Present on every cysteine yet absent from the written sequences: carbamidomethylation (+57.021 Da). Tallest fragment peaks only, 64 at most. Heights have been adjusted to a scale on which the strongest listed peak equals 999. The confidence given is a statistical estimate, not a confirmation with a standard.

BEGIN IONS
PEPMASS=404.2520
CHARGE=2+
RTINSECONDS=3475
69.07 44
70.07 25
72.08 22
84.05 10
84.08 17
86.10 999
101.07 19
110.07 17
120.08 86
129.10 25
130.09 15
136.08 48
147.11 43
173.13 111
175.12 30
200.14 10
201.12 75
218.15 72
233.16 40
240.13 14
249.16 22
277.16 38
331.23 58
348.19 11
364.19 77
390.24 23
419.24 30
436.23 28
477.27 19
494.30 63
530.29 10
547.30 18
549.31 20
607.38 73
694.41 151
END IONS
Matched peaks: imm K-NH3 at 84.08, imm L/I at 86.10, y(1)-H2O at 129.10, y(1)-NH3 at 130.09, imm Y at 136.08, y(1) at 147.11, a(2) at 173.13, y(2)-H2O at 200.14, b(2) at 201.12, y(2) at 218.15, LY-CO internal at 249.16, LY internal at 277.16, y(3) at 331.23, YLA internal at 348.19, SLY internal at 364.19, LYL internal at 390.24, b(4) at 477.27, y(4) at 494.30, y(5) at 607.38, y(6) at 694.41
First choice: ISLYLAK
ID confidence: confident, 99%
Next best: -
Formula: C39H66N8O10
Monoisotopic mass: 806.4902 Da
Precursor mass error: -0.9 ppm
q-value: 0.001
Measured neutral mass: 806.489 Da
Stretches of unproven order: none

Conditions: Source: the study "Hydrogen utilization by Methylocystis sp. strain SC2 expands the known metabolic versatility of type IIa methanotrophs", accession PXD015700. Derived from Methylocystis hydrogenophila. Sample details: strain: SC2; material: cells. Digestion protease: trypsin. MS/MS acquired on Q Exactive.